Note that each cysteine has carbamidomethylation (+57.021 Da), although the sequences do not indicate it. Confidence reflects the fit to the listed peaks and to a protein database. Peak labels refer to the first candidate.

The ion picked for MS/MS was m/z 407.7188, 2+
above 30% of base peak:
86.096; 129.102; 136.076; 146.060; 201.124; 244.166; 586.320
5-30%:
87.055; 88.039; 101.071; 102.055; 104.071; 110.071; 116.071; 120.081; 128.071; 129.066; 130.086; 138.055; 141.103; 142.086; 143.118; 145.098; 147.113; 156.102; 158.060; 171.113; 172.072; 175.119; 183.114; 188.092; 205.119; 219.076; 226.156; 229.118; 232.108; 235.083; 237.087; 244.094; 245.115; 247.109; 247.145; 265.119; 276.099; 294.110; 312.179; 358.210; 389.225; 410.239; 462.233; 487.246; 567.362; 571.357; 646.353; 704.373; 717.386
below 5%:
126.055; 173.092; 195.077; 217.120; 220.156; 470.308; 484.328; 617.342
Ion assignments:
147.113 → y1
244.166 → y2
358.210 → y3
487.246 → y4
586.320 → y5
229.118 → b2
129.102 → y1-18
130.086 → y1-17
226.156 → y2-18
88.039 → a1
201.124 → a2
86.096 → imm(L/I)
87.055 → imm(N)
102.055 → imm(E)
Peptide: DIVENPK
Conf.: high, 99%
Molecular formula: C35H59N9O13 | Monoisotopic mass: 813.4232 Da | Precursor mass error: -0.2 ppm | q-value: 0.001 | Precursor neutral mass: 813.423 Da

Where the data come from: The peptides result from digestion with trypsin. The instrument was Orbitrap Exploris 240, and the fragmentation method was HCD.